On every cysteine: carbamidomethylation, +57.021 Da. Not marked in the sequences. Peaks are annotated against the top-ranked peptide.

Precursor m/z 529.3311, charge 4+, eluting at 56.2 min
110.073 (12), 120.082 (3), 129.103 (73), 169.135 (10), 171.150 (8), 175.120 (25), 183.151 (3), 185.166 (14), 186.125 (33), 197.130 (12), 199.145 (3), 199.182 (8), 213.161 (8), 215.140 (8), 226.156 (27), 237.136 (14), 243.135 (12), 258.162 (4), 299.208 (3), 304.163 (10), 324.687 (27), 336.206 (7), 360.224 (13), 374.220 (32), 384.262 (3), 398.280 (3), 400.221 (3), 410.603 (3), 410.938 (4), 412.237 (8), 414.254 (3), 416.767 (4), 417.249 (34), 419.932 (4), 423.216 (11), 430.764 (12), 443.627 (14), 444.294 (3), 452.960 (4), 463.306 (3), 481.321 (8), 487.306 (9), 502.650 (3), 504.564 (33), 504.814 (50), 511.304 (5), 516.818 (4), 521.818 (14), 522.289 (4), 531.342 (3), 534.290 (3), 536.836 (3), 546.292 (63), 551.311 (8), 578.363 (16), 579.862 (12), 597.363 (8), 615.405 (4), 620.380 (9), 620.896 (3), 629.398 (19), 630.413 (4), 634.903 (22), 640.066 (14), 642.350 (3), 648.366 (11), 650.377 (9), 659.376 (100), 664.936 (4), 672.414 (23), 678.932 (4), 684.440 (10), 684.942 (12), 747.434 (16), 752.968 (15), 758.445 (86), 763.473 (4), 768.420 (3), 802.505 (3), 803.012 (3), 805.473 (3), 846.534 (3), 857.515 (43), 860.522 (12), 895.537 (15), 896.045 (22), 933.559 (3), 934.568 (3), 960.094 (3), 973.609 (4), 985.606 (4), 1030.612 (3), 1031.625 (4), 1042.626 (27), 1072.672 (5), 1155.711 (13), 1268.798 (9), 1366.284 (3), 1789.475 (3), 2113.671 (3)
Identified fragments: y1 (175.120); y2 (304.163); y3 (417.249); y4 (546.292); y5 (659.376); y6 (758.445); y7 (857.515); y8 (985.606); y9 (1042.626); y9^2+ (521.818); y10 (1155.711); y10^2+ (578.363); y11 (1268.798); y11^2+ (634.903); y12^2+ (684.440); y13^2+ (752.968); y14^2+ (802.505); y15^2+ (895.537); y15^3+ (597.363); y16^3+ (640.066); y17^3+ (672.414); y17^4+ (504.564); b2 (197.130); b4 (511.304); b6 (747.434); b6^2+ (374.220); b9 (1072.672); b9^2+ (536.836); b11^2+ (629.398); b11^3+ (419.932); b12^2+ (678.932); b12^3+ (452.960); y3-NH3 (400.221); y5-NH3 (642.350); a2 (169.135); int VV-CO (171.150); int VL-CO (185.166); int GK (186.125); int VV (199.145); int VL (213.161); int LE-CO (215.140); int PK (226.156); int VH (237.136); int LE (243.135); int IGK (299.208); int VHV (336.206); int GKVV (384.262); int IGKV (398.280); int PKW (412.237); int KWV (414.254); int WVH (423.216); int HVLI (463.306); int WVHV (522.289); int KWVH (551.311); int PKWVH (648.366); imm H (110.073); y17^4+ isotope (504.814); y12^2+ isotope (684.942); y14^2+ isotope (803.012); y15^2+ isotope (896.045)
Sequence: VPKWVHVLIGKVVLELER
Confidence: 0.99
Modifications: none
Mass error: +8.4 ppm
Explained intensity: 77%
Taxon: Homo sapiens
Precursor neutral mass: 2113.295 Da

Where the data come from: Derived from Homo sapiens. Protease used: trypsin. Fragmentation was carried out by HCD.